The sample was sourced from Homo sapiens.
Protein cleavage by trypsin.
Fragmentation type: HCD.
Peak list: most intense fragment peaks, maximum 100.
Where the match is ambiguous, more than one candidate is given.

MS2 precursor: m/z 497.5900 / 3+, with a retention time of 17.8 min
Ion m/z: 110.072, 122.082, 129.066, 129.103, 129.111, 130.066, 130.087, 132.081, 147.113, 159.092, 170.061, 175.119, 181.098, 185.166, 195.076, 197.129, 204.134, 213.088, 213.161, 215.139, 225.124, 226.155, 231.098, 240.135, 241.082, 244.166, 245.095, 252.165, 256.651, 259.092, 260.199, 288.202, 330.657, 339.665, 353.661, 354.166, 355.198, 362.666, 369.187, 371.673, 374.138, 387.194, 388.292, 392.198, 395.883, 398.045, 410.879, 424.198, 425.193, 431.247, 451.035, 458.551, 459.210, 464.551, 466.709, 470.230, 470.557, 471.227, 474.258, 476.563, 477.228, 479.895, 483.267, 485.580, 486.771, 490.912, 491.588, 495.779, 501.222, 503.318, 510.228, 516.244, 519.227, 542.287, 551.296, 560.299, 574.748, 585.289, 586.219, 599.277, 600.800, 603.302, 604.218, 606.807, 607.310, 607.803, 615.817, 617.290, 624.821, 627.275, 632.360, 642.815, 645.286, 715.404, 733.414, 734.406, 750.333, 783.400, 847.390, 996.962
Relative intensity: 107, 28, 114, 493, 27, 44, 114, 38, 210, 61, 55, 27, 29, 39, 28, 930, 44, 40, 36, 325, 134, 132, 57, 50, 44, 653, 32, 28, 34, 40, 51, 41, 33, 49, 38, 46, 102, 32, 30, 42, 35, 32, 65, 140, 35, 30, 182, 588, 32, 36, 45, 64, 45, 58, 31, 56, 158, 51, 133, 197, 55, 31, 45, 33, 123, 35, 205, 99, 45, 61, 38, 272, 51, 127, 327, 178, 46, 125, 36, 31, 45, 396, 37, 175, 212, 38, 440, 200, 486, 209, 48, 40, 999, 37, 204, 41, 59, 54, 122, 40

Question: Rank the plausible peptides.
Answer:
#1 EIEEEKTEDKLK (confidence 0.99)

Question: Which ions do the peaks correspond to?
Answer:
* 129.103 = y1-H2O
* 130.087 = y1-NH3
* 147.113 = y1
* 215.139 = a2
* 225.124 = b2-H2O
* 252.165 = y4²⁺
* 260.199 = y2
* 354.166 = b3-H2O
* 388.292 = y3
* 431.247 = y7²⁺
* 486.771 = y8-H2O²⁺
* 491.588 = parent-H2O³⁺
* 495.779 = y8²⁺
* 501.222 = b4
* 503.318 = y4
* 551.296 = y9-H2O²⁺
* 560.299 = y9²⁺
* 615.817 = y10-H2O²⁺
* 624.821 = y10²⁺
* 632.360 = y5
* 715.404 = y6-H2O
* 733.414 = y6

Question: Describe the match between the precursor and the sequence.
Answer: The mass error is -2.0 ppm, as the calculated m/z is 497.5910.